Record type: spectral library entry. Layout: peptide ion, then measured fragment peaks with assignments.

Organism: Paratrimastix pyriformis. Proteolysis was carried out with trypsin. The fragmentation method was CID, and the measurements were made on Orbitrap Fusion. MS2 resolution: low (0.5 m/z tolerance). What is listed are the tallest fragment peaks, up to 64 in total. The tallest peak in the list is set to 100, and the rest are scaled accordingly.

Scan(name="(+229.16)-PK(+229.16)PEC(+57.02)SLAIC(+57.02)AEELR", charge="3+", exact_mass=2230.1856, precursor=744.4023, peak_list=[(230.26, 8), (288.24, 21, "y2"), (329.06, 6), (342.88, 14, "b2++"), (417.31, 9, "y3"), (441.95, 6), (455.91, 23, "b4++"), (490.33, 4), (521.92, 6), (528.33, 7, "y4-H2O"), (535.85, 9, "b5++"), (546.14, 5, "y4"), (565.34, 9), (579.34, 23, "b6++"), (580.09, 6), (612.98, 6), (617.37, 7, "y5"), (622.03, 19), (635.77, 27, "b7++ or y14+++"), (636.50, 20), (661.43, 6, "y11++"), (671.56, 68, "b8++"), (672.69, 5), (684.47, 7, "b2"), (712.35, 7), (713.06, 5), (714.19, 18), (716.31, 5), (717.41, 8), (723.48, 21), (726.47, 6), (728.17, 44, "b9++"), (733.10, 7), (735.32, 7), (735.98, 11), (738.94, 8), (777.30, 18, "y6"), (778.34, 11, "y6 13C"), (794.25, 8), (798.38, 8), (808.46, 16), (843.67, 10, "b11++"), (890.48, 17, "y7"), (891.40, 9, "y7 13C"), (907.82, 17, "b12++"), (908.63, 24), (958.79, 8), (961.52, 24, "y8"), (962.48, 12, "y8 13C"), (963.84, 7), (972.96, 58, "b13++"), (1001.92, 30), (1029.49, 15, "b14++"), (1030.44, 6), (1036.98, 4), (1037.95, 29), (1039.01, 100), (1040.86, 5), (1075.57, 4), (1321.74, 6, "y11"), (1322.81, 7), (1341.80, 5, "b8"), (1547.77, 9, "y13"), (1548.81, 9, "y13 13C")])
Confidence: high, 99%

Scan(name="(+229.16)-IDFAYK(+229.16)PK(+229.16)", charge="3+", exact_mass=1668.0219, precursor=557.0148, peak_list=[(230.24, 19), (231.00, 2), (315.39, 4, "a1"), (318.80, 2), (343.36, 7, "b1"), (376.29, 5, "y1"), (386.33, 2), (415.79, 7), (433.35, 10), (455.44, 2), (457.68, 4), (458.29, 35, "b2"), (459.26, 4, "b2 13C"), (472.16, 3), (473.27, 38, "y2"), (474.27, 7, "y2 13C"), (475.59, 2), (497.35, 12, "y4++"), (505.52, 3), (511.75, 4), (532.81, 10, "y5++"), (534.48, 5), (535.94, 3), (538.95, 4), (541.41, 2), (545.16, 2), (548.49, 4), (550.92, 11, "precursor-H2O+++"), (568.27, 5), (577.18, 2), (584.98, 7), (598.85, 53, "b6++"), (599.72, 5), (605.47, 6, "b3"), (606.36, 77, "y6++"), (607.18, 7), (618.86, 19), (638.28, 2), (647.32, 7, "b7++"), (655.40, 2), (656.35, 9), (663.88, 29, "y7++"), (664.70, 3), (676.38, 8, "b4"), (704.34, 2), (711.51, 2), (720.45, 30), (739.22, 2), (747.31, 5), (747.96, 3), (748.91, 9), (755.77, 31), (756.38, 47), (757.15, 100), (757.96, 88), (759.51, 4), (830.42, 2), (839.51, 4, "b5"), (854.45, 2), (856.42, 3), (993.57, 2, "y4"), (1022.61, 2), (1039.67, 3), (1057.78, 3)])
Confidence: high, 99%

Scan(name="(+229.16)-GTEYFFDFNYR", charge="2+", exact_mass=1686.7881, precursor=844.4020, peak_list=[(376.24, 3), (388.22, 3, "b2"), (489.28, 6, "a3"), (499.31, 3, "b3-H2O"), (505.25, 3), (517.09, 17, "b3"), (549.31, 13), (567.21, 4), (568.01, 3), (582.22, 3, "y4-NH3"), (599.28, 84, "y4"), (600.23, 8, "y4 13C"), (652.40, 3, "a4"), (680.25, 12, "b4"), (691.18, 5), (699.51, 15), (700.33, 3), (702.24, 4), (714.31, 5, "y5"), (741.21, 3), (749.85, 8), (750.52, 7), (757.26, 3), (782.32, 3), (785.49, 24), (788.38, 7), (789.46, 4), (799.40, 4), (805.17, 4), (805.88, 3), (812.33, 3), (819.87, 3), (822.46, 8), (823.57, 4), (826.52, 4), (827.38, 18, "b5"), (832.56, 8), (835.55, 25, "precursor-H2O++"), (861.37, 5, "y6"), (883.58, 4), (974.50, 11, "b6"), (1008.52, 9, "y7"), (1032.59, 11), (1033.49, 7), (1071.43, 3, "b7-H2O"), (1088.92, 3), (1089.68, 100, "b7"), (1091.60, 3), (1133.63, 4), (1134.59, 6), (1139.85, 12), (1171.68, 17, "y8"), (1236.74, 8, "b8"), (1300.65, 3, "y9"), (1350.73, 8, "b9"), (1401.69, 4, "y10"), (1458.69, 6), (1498.74, 3), (1513.85, 6, "b10"), (1529.82, 7), (1530.74, 10), (1531.74, 5), (1532.79, 13), (1533.88, 7)])
Confidence: high, 99%

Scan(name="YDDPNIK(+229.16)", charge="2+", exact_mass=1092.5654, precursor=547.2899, peak_list=[(212.23, 3), (230.16, 3), (233.24, 3), (251.18, 2, "a2"), (279.21, 8, "b2"), (342.32, 4), (344.12, 2), (345.18, 2), (350.82, 62, "y4++"), (374.40, 2), (375.67, 5), (376.36, 100, "y1"), (377.23, 5, "y1 13C"), (394.16, 36, "b3"), (395.16, 5, "b3 13C"), (399.76, 6), (408.33, 52, "y5++"), (412.37, 2), (416.64, 3), (440.25, 6), (445.06, 4), (454.09, 17), (470.86, 2), (473.26, 3, "b4-H2O"), (489.45, 14, "y2"), (491.22, 3, "b4"), (493.78, 2), (501.69, 3), (503.17, 4), (511.79, 2), (515.36, 33), (516.77, 40), (518.22, 2), (523.33, 2), (524.54, 3), (525.76, 7), (528.17, 2), (529.52, 9), (530.82, 44), (532.27, 3), (534.46, 2), (538.50, 56, "precursor-H2O++"), (540.98, 4), (591.28, 4), (603.38, 12, "y3"), (605.30, 8, "b5"), (655.27, 3), (672.31, 2), (673.49, 5), (683.25, 3), (690.58, 3), (700.57, 61, "y4"), (717.30, 2), (718.36, 55, "b6"), (719.27, 2, "b6 13C"), (720.26, 8), (815.46, 16, "y5"), (833.35, 4), (904.56, 3), (921.47, 26), (922.86, 2), (930.67, 2, "y6"), (938.48, 4), (939.30, 2)])
Confidence: high, 99%

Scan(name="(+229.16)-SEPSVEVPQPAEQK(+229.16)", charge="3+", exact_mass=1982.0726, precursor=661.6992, peak_list=[(226.20, 5), (227.19, 1), (356.30, 2), (376.34, 4, "y1"), (401.45, 20, "y5++"), (430.00, 7), (465.65, 1), (479.41, 15, "b7++"), (504.42, 5, "y2"), (505.34, 3), (506.19, 2), (513.28, 4), (514.03, 100, "y7++"), (515.13, 4), (523.15, 2), (524.15, 1), (528.08, 2), (563.21, 4, "y8++"), (563.85, 3), (591.88, 2, "b9++"), (612.35, 2), (628.01, 1), (630.11, 3), (633.37, 3, "y3"), (634.47, 2, "y3 13C"), (640.94, 14), (641.78, 2), (643.35, 1), (651.28, 1), (652.84, 2), (675.76, 1), (729.28, 2), (741.01, 1), (801.50, 15, "y5"), (802.60, 5, "y5 13C"), (857.21, 1), (858.38, 9, "b6"), (859.40, 6, "b6 13C"), (929.53, 1, "y6"), (957.54, 34, "b7"), (958.57, 29), (960.03, 2), (1026.61, 12, "y7"), (1027.66, 12), (1182.72, 6, "b9"), (1183.74, 5, "b9 13C")])
Confidence: high, 99%